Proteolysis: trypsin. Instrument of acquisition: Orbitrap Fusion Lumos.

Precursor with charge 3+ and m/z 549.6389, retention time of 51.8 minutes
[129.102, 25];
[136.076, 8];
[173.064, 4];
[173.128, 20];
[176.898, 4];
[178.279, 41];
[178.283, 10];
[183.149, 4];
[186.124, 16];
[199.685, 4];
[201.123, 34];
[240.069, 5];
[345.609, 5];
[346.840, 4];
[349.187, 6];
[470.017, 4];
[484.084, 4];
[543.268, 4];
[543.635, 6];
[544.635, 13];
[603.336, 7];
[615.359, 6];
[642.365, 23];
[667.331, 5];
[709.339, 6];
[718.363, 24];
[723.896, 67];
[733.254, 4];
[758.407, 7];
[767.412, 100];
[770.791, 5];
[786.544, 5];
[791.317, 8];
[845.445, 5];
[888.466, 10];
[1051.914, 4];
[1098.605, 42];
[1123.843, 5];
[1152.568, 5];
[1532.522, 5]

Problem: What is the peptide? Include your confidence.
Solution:
1. ISYGKPIGIDEEVVK 99%

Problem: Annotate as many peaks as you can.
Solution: y3^2+ (173.128); y5 (603.336); y6 (718.363); y8 (888.466); y10 (1098.605); y12^2+ (642.365); y13^2+ (723.896); y14^2+ (767.412); b2 (201.123); y1-H2O (129.102); y14-H2O^2+ (758.407); p-H2O^3+ (543.635); internal GK (186.124); internal YGK (349.187); imm. Y (136.076)

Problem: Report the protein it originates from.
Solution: Sirohydrochlorin ferrochelatase (sirB, O34632), residues 97 to 111.

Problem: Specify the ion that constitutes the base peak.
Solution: The ion observed at m/z 767.412 is y14^2+. It represents the last 14 residues (SYGKPIGIDEEVVK), charge 2+.